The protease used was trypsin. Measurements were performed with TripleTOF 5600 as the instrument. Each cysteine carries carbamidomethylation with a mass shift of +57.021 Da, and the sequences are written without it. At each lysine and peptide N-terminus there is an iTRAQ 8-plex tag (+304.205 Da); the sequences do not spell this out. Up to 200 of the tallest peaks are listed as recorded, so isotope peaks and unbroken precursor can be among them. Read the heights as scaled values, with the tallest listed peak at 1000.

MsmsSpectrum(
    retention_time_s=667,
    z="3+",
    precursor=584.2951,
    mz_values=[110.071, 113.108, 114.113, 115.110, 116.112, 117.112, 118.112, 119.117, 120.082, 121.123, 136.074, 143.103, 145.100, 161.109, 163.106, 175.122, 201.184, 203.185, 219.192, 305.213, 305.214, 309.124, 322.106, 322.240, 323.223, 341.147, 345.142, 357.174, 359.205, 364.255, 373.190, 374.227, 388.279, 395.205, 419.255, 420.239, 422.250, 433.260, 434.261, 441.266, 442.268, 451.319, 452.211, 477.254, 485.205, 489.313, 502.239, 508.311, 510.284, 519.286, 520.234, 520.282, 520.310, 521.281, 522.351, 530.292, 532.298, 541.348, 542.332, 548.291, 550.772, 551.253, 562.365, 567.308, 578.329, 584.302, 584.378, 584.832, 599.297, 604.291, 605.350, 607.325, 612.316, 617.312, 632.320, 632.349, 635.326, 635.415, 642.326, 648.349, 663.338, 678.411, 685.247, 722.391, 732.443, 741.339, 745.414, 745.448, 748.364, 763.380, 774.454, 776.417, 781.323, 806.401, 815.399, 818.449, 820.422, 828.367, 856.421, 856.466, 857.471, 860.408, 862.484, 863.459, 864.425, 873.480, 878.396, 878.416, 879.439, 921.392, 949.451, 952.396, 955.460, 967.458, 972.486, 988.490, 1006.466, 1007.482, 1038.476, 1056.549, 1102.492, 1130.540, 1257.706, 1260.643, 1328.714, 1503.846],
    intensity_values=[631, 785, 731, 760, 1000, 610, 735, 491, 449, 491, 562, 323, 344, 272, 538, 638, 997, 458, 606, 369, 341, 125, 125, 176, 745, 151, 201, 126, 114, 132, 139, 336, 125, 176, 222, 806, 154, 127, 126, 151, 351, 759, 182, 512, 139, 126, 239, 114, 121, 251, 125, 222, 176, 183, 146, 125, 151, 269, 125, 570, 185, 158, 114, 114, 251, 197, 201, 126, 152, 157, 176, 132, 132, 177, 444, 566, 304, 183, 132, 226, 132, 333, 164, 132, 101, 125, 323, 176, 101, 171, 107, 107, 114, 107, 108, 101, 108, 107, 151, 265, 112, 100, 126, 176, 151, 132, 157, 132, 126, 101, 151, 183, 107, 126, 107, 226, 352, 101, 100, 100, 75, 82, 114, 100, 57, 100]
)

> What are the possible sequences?
#1 DGASQDQILNETR (confident)

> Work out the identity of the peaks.
tag reporter 116.112, b1 420.239, tag reporter 113.108, tag reporter 115.110, tag reporter 118.112, tag reporter 114.113, y1 175.122, tag reporter 117.112, b3 548.291, b2 477.254, tag reporter 119.117, tag reporter 121.123, y5 632.320, cleaved tag 305.213, b7 1006.466, y6 745.414, b4 635.326, y7-NH3 856.466, y8 988.490, b4-H2O 617.312, a3 520.310, b5 763.380, y7 873.480, b6 878.416, DQI internal 357.174, b3-H2O 530.292, y7-NH3 iso1 857.471, b6-H2O 860.408

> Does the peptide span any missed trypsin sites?
No missed cleavages.

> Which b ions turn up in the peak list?
b1, b2, b3, b4, b5, b6 and b7.